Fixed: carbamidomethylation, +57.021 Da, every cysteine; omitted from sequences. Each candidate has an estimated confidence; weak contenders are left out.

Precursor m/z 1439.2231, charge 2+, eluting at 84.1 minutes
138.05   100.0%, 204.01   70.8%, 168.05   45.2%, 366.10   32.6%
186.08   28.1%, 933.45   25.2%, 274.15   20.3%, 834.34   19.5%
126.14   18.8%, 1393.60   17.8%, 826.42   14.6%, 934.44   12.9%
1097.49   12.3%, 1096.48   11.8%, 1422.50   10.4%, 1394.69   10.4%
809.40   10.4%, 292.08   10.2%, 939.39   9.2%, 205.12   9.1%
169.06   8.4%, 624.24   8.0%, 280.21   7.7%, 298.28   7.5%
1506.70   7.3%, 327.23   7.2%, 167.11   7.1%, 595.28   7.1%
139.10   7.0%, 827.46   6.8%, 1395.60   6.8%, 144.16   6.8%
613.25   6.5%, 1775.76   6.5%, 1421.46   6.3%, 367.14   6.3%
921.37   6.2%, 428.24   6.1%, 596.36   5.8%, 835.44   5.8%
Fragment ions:
595.28 b(6)-18
613.25 b(6)
809.40 b(8)-17
826.42 b(8)
827.46 b(8)+i
921.37 b(9)-18
933.45 y(7)
934.44 y(7)+i
939.39 b(9)
1096.48 y(8)
1393.60 y(11)
1394.69 y(11)+i
1506.70 y(12)
1775.76 y(15)
Peptide call: SDPVTLNVLYGPDLPSIYPSFTYYR
ID confidence: 90%
Modified residues: none | Molecular formula: C136H197N29O40 | Theoretical neutral mass: 2876.4273 Da | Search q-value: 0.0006

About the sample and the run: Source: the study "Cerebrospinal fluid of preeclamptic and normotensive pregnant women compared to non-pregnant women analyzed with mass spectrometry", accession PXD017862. The origin of the sample is Homo sapiens. Sample details: material: cerebrospinal fluid. Protein digestion was performed with trypsin. The measurements used Orbitrap Fusion Lumos as the mass spectrometer and HCD for fragmentation. The fragment scans are low resolution (about ±0.5 m/z).